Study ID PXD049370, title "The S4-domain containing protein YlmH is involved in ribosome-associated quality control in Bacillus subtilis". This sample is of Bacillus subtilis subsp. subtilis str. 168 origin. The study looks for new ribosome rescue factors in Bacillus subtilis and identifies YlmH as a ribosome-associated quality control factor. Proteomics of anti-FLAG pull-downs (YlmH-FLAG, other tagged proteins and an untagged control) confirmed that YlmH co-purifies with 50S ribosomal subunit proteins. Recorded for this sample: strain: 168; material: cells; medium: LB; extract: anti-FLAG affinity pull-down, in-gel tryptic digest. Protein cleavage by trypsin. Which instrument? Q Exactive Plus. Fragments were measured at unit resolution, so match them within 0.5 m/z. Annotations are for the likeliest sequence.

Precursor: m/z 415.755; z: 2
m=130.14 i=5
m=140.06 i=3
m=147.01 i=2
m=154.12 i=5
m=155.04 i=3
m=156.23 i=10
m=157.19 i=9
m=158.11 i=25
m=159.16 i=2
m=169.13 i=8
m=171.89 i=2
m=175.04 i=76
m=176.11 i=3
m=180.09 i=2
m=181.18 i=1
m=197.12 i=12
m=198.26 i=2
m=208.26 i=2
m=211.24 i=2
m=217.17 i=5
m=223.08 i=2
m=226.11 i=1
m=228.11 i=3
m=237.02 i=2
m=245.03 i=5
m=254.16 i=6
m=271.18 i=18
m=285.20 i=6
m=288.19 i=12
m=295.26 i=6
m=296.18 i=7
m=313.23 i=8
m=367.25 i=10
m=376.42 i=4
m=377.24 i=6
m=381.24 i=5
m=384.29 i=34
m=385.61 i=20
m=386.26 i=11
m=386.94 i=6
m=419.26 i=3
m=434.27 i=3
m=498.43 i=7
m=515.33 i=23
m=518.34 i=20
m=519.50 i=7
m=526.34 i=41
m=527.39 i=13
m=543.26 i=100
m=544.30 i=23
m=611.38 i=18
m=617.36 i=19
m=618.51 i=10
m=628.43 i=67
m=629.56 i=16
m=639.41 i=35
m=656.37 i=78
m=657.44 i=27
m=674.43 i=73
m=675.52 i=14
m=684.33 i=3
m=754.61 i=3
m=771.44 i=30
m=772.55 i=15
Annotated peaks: 175.04 -> y1+ +R | 288.19 -> y2+ +L | 419.26 -> y3+ +M | 518.34 -> y4+ +V | 617.36 -> y5+ +V | 674.43 -> y6+ +G | 313.23 -> b3+ +RGV | 543.26 -> b5+ +VM | 656.37 -> b6+ +L | 158.11 -> y1-NH3+ | 271.18 -> y2-NH3+ | 197.12 -> b2-NH3+ | 295.26 -> b3-H2O+ | 296.18 -> b3-NH3+ | 285.20 -> a3+ | 515.33 -> a5+ | 519.50 -> y4+ iso1 | 544.30 -> b5+ iso1 | 657.44 -> b6+ iso1 | 675.52 -> y6+ iso1
Candidate peptides:
1. RGVVMLR | 0.99
Chemical formula: C35H67N13O8S; Share of listed intensity explained: 56%; Bonds covered: 6 of 6; Protein's organism: Bacillus subtilis; Precursor neutral mass: 829.495 Da; Order not shown by the fragments: none